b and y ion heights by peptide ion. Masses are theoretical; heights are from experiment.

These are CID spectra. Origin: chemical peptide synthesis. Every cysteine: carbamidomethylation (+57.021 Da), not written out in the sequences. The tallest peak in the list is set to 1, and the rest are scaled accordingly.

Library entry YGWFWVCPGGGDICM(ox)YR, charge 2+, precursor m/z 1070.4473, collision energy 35
1141.476 <1.000> = y10,
1301.507 <0.869> = y11,
839.388 <0.334> = b6,
999.418 <0.318> = b7,
1400.576 <0.287> = y12,
1586.655 <0.178> = y13,
740.319 <0.139> = b5,
1044.424 <0.116> = y9,
867.365 <0.095> = y14++,
758.332 <0.066> = y5,
987.402 <0.060> = y8,
645.248 <0.052> = y4,
554.240 <0.049> = b4,
930.381 <0.044> = y7,
793.831 <0.038> = y13++,
1495.646 <0.038> = b13,
988.916 <0.037> = y16++,
873.359 <0.036> = y6,
407.171 <0.034> = b3,
1153.492 <0.033> = b9,
1382.562 <0.031> = b12,
960.405 <0.029> = y15++,
651.257 <0.029> = y11++,
1210.514 <0.027> = b10,
485.218 <0.019> = y3,
1965.776 <0.015> = b16,
1096.471 <0.015> = b8,
1733.723 <0.014> = y14,
1267.535 <0.013> = b11,
1655.677 <0.010> = b14,
1802.712 <0.009> = b15,
338.182 <0.009> = y2,
571.242 <0.008> = y10++,
700.791 <0.004> = y12++,
494.205 <0.003> = y8++

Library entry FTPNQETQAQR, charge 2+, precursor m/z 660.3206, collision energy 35
536.263 <1.000> = y9++,
1071.518 <0.045> = y9,
603.321 <0.031> = y5,
732.363 <0.021> = y6,
586.786 <0.021> = y10++,
860.422 <0.018> = y7,
374.215 <0.016> = y3,
502.273 <0.014> = y4,
249.123 <0.009> = b2,
303.178 <0.008> = y2,
974.465 <0.008> = y8,
1145.522 <0.007> = b10,
717.320 <0.006> = b6,
588.278 <0.005> = b5,
946.427 <0.005> = b8,
487.736 <0.003> = y8++,
1017.464 <0.003> = b9,
818.368 <0.002> = b7,
460.219 <0.002> = b4,
430.715 <0.001> = y7++,
346.176 <0.001> = b3,
366.685 <0.001> = y6++,
1172.565 <0.001> = y10,
302.164 <0.001> = y5++

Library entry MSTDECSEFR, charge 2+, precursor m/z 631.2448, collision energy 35
698.293 <1.000> = y5,
1043.410 <0.905> = y8,
522.209 <0.814> = y8++,
827.335 <0.659> = y6,
942.362 <0.621> = y7,
538.262 <0.523> = y4,
322.187 <0.513> = y2,
1130.442 <0.438> = y9,
565.725 <0.246> = y9++,
435.154 <0.199> = b4,
451.230 <0.190> = y3,
564.197 <0.181> = b5,
219.080 <0.175> = b2,
940.302 <0.147> = b8,
724.228 <0.096> = b6,
1087.371 <0.079> = b9,
471.685 <0.048> = y7++,
320.127 <0.039> = b3,
811.260 <0.039> = b7,
414.171 <0.036> = y6++,
349.650 <0.011> = y5++

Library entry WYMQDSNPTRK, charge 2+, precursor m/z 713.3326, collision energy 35
538.761 <1.000> = y9++,
702.389 <0.911> = y6,
1076.515 <0.800> = y9,
501.314 <0.571> = y4,
945.475 <0.512> = y8,
817.416 <0.447> = y7,
620.293 <0.445> = y10++,
350.150 <0.341> = b2,
640.280 <0.218> = b10++,
724.276 <0.204> = b5,
615.357 <0.163> = y5,
1279.552 <0.140> = b10,
481.190 <0.138> = b3,
925.351 <0.095> = b7,
609.249 <0.093> = b4,
1239.579 <0.063> = y10,
473.241 <0.051> = y8++,
303.214 <0.047> = y2,
811.308 <0.032> = b6,
1123.451 <0.026> = b9,
404.262 <0.022> = y3,
1022.404 <0.013> = b8,
409.212 <0.012> = y7++,
308.182 <0.008> = y5++

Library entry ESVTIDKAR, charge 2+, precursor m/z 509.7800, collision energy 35
703.410 <1.000> = y6,
489.278 <0.853> = y4,
374.251 <0.787> = y3,
445.259 <0.619> = y8++,
602.362 <0.595> = y5,
401.743 <0.564> = y7++,
352.208 <0.396> = y6++,
802.478 <0.170> = y7,
645.309 <0.132> = b6,
246.156 <0.123> = y2,
175.119 <0.097> = y1,
217.082 <0.083> = b2,
417.198 <0.071> = b4,
316.150 <0.045> = b3,
301.685 <0.034> = y5++,
844.441 <0.033> = b8,
530.282 <0.019> = b5,
889.510 <0.010> = y8,
245.143 <0.008> = y4++,
387.206 <0.004> = b7++

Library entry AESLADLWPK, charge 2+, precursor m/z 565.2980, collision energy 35
929.509 <1.000> = y8,
729.393 <0.645> = y6,
430.245 <0.572> = y3,
886.430 <0.536> = b8,
244.166 <0.449> = y2,
658.356 <0.374> = y5,
201.087 <0.277> = b2,
700.351 <0.275> = b7,
543.329 <0.260> = y4,
465.258 <0.244> = y8++,
842.477 <0.193> = y7,
472.240 <0.153> = b5,
401.203 <0.103> = b4,
288.119 <0.096> = b3,
587.267 <0.070> = b6,
983.483 <0.049> = b9,
529.779 <0.045> = y9++,
365.200 <0.020> = y6++,
1058.552 <0.003> = y9

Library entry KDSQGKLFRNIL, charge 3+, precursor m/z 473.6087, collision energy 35
645.862 <1.000> = y11++,
644.336 <0.457> = b6,
644.362 <0.457> = b11++,
588.348 <0.365> = y10++,
662.398 <0.185> = y5,
388.245 <0.160> = y6++,
775.482 <0.114> = y6,
587.820 <0.070> = b10++,
359.229 <0.064> = y3,
515.330 <0.063> = y4,
379.214 <0.062> = b7++,
452.292 <0.061> = y7++,
452.748 <0.061> = b8++,
516.241 <0.044> = b5,
459.220 <0.043> = b4,
245.186 <0.041> = y2,
544.832 <0.030> = y9++,
244.129 <0.028> = b2,
230.114 <0.024> = b4++,
322.672 <0.019> = b6++,
757.420 <0.017> = b7,
331.161 <0.015> = b3,
331.703 <0.015> = y5++,
960.599 <0.004> = y8,
903.577 <0.004> = y7,
258.169 <0.003> = y4++,
166.084 <0.002> = b3++,
904.489 <0.002> = b8,
1060.590 <0.001> = b9

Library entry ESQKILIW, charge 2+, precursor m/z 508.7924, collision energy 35
205.097 <1.000> = y1,
812.488 <0.737> = b7,
318.181 <0.626> = y2,
699.404 <0.173> = b6,
431.265 <0.128> = y3,
672.444 <0.081> = y5,
544.349 <0.066> = y4,
406.747 <0.046> = b7++,
800.503 <0.045> = y6,
586.320 <0.043> = b5,
473.235 <0.021> = b4,
400.755 <0.019> = y6++,
887.535 <0.013> = y7,
217.082 <0.011> = b2,
345.140 <0.007> = b3,
237.121 <0.005> = b4++

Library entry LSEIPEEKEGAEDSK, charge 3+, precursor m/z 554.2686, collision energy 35
730.841 <1.000> = y13++,
609.778 <0.990> = y11++,
774.357 <0.594> = y14++,
666.320 <0.280> = y12++,
540.303 <0.183> = b5,
443.250 <0.177> = b4,
496.730 <0.151> = y9++,
714.330 <0.126> = b13++,
201.123 <0.118> = b2,
528.266 <0.113> = b9++,
330.166 <0.094> = b3,
549.251 <0.087> = y5,
478.214 <0.075> = y4,
234.145 <0.063> = y2,
606.273 <0.061> = y6,
432.209 <0.051> = y8++,
669.345 <0.041> = b6,
349.172 <0.034> = y3,
656.817 <0.031> = b12++,
863.411 <0.029> = y8,
175.090 <0.029> = y3++,
798.388 <0.026> = b7,
368.161 <0.022> = y7++,
275.129 <0.020> = y5++,
561.251 <0.020> = y10++,
926.483 <0.011> = b8,
992.453 <0.010> = y9,
592.296 <0.009> = b11++,
1218.548 <0.005> = y11,
1112.547 <0.003> = b10

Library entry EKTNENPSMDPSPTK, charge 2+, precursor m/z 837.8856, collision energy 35
529.298 <1.000> = y5,
1146.473 <0.826> = b10,
959.450 <0.392> = y9,
1073.493 <0.189> = y10,
345.213 <0.142> = y3,
1417.626 <0.079> = y13,
644.325 <0.079> = y6,
716.321 <0.068> = b6,
1316.579 <0.041> = y12,
1031.446 <0.038> = b9,
1202.536 <0.035> = y11,
602.278 <0.033> = b5,
432.245 <0.030> = y4,
862.398 <0.029> = y8,
1330.558 <0.026> = b12,
775.365 <0.023> = y7,
258.145 <0.012> = b2,
813.374 <0.012> = b7,
709.317 <0.011> = y13++,
359.193 <0.011> = b3,
764.833 <0.011> = b14++,
473.235 <0.008> = b4,
1528.658 <0.008> = b14,
900.406 <0.007> = b8,
537.250 <0.006> = y10++,
248.160 <0.005> = y2,
407.190 <0.002> = b7++,
480.229 <0.002> = y9++,
1243.526 <0.002> = b11,
658.793 <0.002> = y12++,
1427.611 <0.002> = b13,
516.227 <0.001> = b9++,
622.267 <0.001> = b11++,
714.309 <0.001> = b13++,
388.186 <0.001> = y7++

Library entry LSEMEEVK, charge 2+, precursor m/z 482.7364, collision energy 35
764.349 <1.000> = y6,
851.382 <0.444> = y7,
635.307 <0.328> = y5,
201.123 <0.264> = b2,
504.266 <0.137> = y4,
246.181 <0.116> = y2,
818.360 <0.068> = b7,
719.292 <0.064> = b6,
375.224 <0.059> = y3,
330.166 <0.052> = b3,
461.206 <0.039> = b4,
147.113 <0.028> = y1,
382.678 <0.028> = y6++,
426.194 <0.026> = y7++,
590.249 <0.024> = b5,
318.157 <0.001> = y5++

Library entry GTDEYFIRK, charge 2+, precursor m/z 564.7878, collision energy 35
726.430 <1.000> = y5,
485.753 <0.718> = y7++,
428.240 <0.646> = y6++,
416.298 <0.319> = y3,
982.463 <0.282> = b8,
303.214 <0.277> = y2,
970.499 <0.266> = y7,
855.472 <0.260> = y6,
403.146 <0.150> = b4,
536.277 <0.142> = y8++,
713.278 <0.077> = b6,
274.103 <0.067> = b3,
363.719 <0.058> = y5++,
826.362 <0.036> = b7,
491.735 <0.027> = b8++,
282.187 <0.016> = y4++,
159.076 <0.001> = b2

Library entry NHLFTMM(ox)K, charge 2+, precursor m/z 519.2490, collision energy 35
786.389 <1.000> = y6,
673.305 <0.721> = y5,
252.109 <0.647> = b2,
365.193 <0.432> = b3,
462.228 <0.421> = y7++,
891.385 <0.109> = b7,
512.262 <0.103> = b4,
526.236 <0.069> = y4,
425.189 <0.063> = y3,
294.148 <0.058> = y2,
744.350 <0.053> = b6,
613.309 <0.036> = b5,
446.196 <0.014> = b7++,
147.113 <0.011> = y1,
923.448 <0.008> = y7,
307.158 <0.004> = b5++,
337.156 <0.004> = y5++

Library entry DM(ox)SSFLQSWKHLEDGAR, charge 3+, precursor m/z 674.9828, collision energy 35
880.939 <1.000> = y15++,
793.907 <0.246> = y13++,
660.331 <0.143> = y6,
720.373 <0.117> = y12++,
797.390 <0.110> = y7,
860.885 <0.097> = b14++,
599.802 <0.096> = y10++,
547.247 <0.084> = y5,
303.178 <0.067> = y3,
803.372 <0.049> = b13++,
263.070 <0.048> = b2,
399.199 <0.048> = y7++,
738.851 <0.040> = b12++,
613.779 <0.039> = b10++,
556.286 <0.038> = y9++,
925.485 <0.036> = y8,
825.345 <0.028> = b7,
418.204 <0.028> = y4,
912.377 <0.028> = b8,
463.246 <0.024> = y8++,
584.202 <0.023> = b5,
697.286 <0.021> = b6,
350.102 <0.020> = b3,
246.156 <0.019> = y2,
437.134 <0.013> = b4,
954.457 <0.011> = y16++,
1111.564 <0.009> = y9,
1198.596 <0.009> = y10,
1098.456 <0.007> = b9,
274.127 <0.006> = y5++,
1226.551 <0.004> = b10,
1363.610 <0.001> = b11,
1586.807 <0.001> = y13,
1439.739 <0.001> = y12